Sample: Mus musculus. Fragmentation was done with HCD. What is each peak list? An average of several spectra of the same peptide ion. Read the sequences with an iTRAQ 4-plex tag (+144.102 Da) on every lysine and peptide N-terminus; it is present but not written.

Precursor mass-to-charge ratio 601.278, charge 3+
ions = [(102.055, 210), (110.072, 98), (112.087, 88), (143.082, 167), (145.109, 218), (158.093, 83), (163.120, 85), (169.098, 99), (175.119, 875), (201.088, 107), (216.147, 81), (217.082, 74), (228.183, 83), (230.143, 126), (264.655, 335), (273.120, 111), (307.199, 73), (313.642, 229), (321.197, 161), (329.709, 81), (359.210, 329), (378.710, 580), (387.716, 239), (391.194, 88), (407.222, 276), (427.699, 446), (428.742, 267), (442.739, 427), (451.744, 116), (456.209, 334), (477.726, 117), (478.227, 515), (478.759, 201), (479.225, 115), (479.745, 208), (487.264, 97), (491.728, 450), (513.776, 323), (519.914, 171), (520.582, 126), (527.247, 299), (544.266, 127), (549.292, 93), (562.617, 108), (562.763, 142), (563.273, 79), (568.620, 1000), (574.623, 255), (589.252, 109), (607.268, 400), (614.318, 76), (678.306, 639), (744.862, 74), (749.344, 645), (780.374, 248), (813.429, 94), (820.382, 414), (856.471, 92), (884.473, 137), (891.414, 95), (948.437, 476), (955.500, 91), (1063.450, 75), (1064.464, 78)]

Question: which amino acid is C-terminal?
R, that is, arginine.

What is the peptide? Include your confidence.
- ASRS[Phospho]LDGAAAAESTDR (confidence 85%)
- AS[Phospho]RSLDGAAAAESTDR (confidence 10%)

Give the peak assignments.
102.055 [imm(E)]; 112.087 [imm(R-NH3)]; 143.082 [internal-AA]; 145.109 [tag ion]; 158.093 [y1-NH3]; 175.119 [y1]; 201.088 [internal-AE]; 216.147 [b1]; 217.082 [internal-ES]; 230.143 [b3²⁺]; 264.655 [b4-H3PO4²⁺]; 273.120 [y2-NH3]; 313.642 [b4²⁺]; 321.197 [b5-H3PO4²⁺]; 378.710 [b6-H3PO4²⁺]; 391.194 [y3]; 407.222 [b7-H3PO4²⁺]; 427.699 [b6²⁺]; 442.739 [b8-H3PO4²⁺]; 456.209 [b7²⁺]; 478.227 [y4]; 479.225 [y4 isotope]; 491.728 [b8²⁺]; 513.776 [b10-H3PO4²⁺]; 527.247 [b9²⁺]; 549.292 [b11-H3PO4²⁺]; 562.763 [b10²⁺]; 563.273 [b10²⁺ isotope]; 568.620 [p-H3PO4³⁺]; 589.252 [y5-H2O]; 607.268 [y5]; 678.306 [y6]; 744.862 [y15-H3PO4²⁺]; 749.344 [y7]; 813.429 [b7-H3PO4]; 820.382 [y8]; 884.473 [b8-H3PO4]; 891.414 [y9]; 948.437 [y10]; 955.500 [b9-H3PO4]

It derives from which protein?
Protein 4.1 (Epb41, P48193), residues 540 to 555.

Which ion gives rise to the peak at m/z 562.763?
The ion observed at m/z 562.763 is b10²⁺. It represents the first 10 residues (ASRSLDGAAA), charge 2+.

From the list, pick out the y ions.
y1, y3, y4, y5, y6, y7, y8, y9 and y10.

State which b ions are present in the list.
b1, b3, b4, b6, b7, b8, b9 and b10.